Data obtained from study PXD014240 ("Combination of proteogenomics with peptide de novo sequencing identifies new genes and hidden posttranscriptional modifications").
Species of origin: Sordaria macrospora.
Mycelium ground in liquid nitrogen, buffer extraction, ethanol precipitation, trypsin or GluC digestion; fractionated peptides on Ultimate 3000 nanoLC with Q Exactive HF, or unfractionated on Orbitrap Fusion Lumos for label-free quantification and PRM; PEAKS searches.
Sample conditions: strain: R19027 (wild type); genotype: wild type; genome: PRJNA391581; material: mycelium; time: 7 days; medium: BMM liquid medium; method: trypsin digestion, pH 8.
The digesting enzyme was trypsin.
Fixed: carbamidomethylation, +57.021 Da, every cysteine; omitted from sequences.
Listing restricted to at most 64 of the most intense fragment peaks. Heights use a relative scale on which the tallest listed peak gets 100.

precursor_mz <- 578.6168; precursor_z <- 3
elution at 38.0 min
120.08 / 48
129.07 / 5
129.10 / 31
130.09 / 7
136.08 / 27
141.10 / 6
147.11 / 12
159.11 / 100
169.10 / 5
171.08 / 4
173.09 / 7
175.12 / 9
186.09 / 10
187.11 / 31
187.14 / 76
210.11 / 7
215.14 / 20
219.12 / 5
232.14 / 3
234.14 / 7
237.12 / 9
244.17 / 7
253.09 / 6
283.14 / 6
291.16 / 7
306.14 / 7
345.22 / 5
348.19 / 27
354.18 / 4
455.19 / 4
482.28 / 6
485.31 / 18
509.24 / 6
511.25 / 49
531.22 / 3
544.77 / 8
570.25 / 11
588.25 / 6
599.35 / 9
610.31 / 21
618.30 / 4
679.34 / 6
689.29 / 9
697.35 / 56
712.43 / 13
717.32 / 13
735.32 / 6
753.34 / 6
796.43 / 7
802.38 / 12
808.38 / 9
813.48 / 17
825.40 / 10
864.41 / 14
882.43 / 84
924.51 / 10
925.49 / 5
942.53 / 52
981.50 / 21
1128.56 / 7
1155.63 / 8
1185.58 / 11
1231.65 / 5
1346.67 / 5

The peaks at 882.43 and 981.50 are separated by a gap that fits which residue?
Measured gap 99.07 versus residue mass 99.07: a match to valine (V).

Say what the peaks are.
147.11: y1; 234.14: y2; 291.16: y3; 348.19: y4; 511.25: y5; 697.35: y7; 825.40: y8; 882.43: y9; 981.50: y10; 1128.56: y11; 1185.58: y12; 187.11: b2; 753.34: b8; 129.10: y1-H2O; 130.09: y1-NH3; 679.34: y7-H2O; 808.38: y8-NH3; 864.41: y9-H2O; 169.10: b2-H2O; 588.25: b7-H2O; 735.32: b8-H2O; 159.11: a2; 186.09: int. GQ; 306.14: int. TGF; 136.08: imm. Y

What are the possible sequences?
  SVSSSTGFVGQSVYGGSK (99%)

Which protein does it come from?
Ketoreductase domain-containing protein (SMACR_05535, A0A8S8ZXI2), residues 154 to 171.

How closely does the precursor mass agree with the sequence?
The theoretical m/z is 578.6162, which gives an error of +1.0 ppm.

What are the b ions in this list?
b2 and b8.